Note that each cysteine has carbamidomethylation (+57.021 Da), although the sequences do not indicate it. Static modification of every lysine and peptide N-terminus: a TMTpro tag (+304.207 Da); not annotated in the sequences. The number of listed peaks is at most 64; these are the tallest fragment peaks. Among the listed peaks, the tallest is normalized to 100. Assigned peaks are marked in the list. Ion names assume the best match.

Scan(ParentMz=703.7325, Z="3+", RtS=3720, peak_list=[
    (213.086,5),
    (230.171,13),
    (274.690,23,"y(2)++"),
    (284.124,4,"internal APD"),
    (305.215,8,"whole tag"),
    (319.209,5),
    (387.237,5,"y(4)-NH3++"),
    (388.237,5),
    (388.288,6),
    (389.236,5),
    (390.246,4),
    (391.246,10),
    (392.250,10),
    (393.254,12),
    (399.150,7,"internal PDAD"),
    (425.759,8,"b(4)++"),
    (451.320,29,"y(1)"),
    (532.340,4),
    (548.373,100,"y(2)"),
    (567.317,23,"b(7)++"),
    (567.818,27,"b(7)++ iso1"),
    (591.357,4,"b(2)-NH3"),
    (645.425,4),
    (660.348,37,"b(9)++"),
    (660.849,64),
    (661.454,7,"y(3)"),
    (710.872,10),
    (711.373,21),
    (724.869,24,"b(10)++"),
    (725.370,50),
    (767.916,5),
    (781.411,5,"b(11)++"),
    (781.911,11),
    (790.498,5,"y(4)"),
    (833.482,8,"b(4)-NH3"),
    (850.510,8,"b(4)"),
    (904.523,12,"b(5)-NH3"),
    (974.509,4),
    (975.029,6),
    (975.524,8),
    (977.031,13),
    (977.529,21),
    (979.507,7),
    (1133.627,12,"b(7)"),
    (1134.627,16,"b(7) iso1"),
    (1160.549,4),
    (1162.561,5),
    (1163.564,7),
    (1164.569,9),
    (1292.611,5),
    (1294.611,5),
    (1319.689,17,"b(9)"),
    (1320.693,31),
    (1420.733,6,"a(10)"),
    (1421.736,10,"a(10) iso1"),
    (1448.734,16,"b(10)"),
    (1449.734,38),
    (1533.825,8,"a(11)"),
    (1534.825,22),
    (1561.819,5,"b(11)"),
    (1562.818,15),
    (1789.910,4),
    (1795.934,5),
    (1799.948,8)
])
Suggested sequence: FRLEAPDADELPK
Chance of being right: 0.99
Theoretical neutral mass: 2108.1763 Da; Intensity explained: 49%; Bond coverage: 6 of 12; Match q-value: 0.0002; Protein match: Aconitate hydratase, mitochondrial (ACO2, Q99798); Position in protein: 522-534

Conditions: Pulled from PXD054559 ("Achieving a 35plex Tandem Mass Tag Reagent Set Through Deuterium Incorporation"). Organism of origin: Homo sapiens. Conditions of this sample: material: cells. The sample was digested using trypsin. Fragmentation = HCD.